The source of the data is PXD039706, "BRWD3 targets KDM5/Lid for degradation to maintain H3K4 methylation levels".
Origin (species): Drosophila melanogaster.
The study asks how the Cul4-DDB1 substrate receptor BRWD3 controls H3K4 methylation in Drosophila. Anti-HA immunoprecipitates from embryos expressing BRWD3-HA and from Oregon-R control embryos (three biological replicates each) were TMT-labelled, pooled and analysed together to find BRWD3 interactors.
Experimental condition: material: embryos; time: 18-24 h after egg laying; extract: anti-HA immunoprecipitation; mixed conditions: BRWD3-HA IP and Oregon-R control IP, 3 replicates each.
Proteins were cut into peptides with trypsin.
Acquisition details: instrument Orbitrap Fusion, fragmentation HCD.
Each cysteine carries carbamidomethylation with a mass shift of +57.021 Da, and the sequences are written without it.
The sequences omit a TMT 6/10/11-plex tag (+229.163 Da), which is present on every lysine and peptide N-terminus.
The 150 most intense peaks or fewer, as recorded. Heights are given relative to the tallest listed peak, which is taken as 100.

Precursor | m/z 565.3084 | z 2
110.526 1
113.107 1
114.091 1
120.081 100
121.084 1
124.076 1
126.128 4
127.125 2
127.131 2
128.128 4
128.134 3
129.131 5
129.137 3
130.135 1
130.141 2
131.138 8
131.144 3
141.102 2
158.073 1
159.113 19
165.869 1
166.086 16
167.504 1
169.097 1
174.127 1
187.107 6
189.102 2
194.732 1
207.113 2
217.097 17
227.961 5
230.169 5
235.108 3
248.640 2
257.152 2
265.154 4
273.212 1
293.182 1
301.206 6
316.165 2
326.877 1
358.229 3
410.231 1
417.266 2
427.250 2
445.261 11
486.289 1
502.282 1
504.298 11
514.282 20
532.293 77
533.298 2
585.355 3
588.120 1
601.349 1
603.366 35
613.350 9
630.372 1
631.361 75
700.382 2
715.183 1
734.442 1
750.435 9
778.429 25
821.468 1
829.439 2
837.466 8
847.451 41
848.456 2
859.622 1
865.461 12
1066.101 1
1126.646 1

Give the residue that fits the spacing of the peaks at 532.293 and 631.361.
Observed 99.068, residue mass 99.068, matched to valine (V).

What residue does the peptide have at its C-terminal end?
F, that is, phenylalanine.

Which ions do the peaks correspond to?
166.086 y1 +F, 265.154 y2 +V, 301.206 b1 +A, 358.229 b2 +G, 445.261 b3 +S, 532.293 b4 +S, 631.361 b5 +V, 778.429 b6 +F, 865.461 b7 +S, 427.250 b3-H2O, 514.282 b4-H2O, 613.350 b5-H2O, 847.451 b7-H2O, 273.212 a1, 417.266 a3, 504.298 a4, 603.366 a5, 750.435 a6, 837.466 a7, 159.113 int. SV-CO, 169.097 int. SV-H2O, 187.107 int. SV, 207.113 int. FS-CO, 217.097 int. FS-H2O, 235.108 int. FS, 120.081 immonium F, 230.169 intact tag, 126.128 reporter ion, 127.125 reporter ion, 127.131 reporter ion, 128.128 reporter ion, 128.134 reporter ion, 129.131 reporter ion, 129.137 reporter ion, 130.135 reporter ion, 130.141 reporter ion, 131.138 reporter ion, 131.144 reporter ion, 121.084 immonium F M+1, 533.298 b4 M+1, 848.456 b7-H2O M+1

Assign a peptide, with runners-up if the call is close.
AGSSVFSVF - 99%

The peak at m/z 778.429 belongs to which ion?
The m/z 778.429 peak is b6, meaning the first 6 residues (AGSSVF), charge 1+.

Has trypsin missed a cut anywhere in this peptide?
No, none.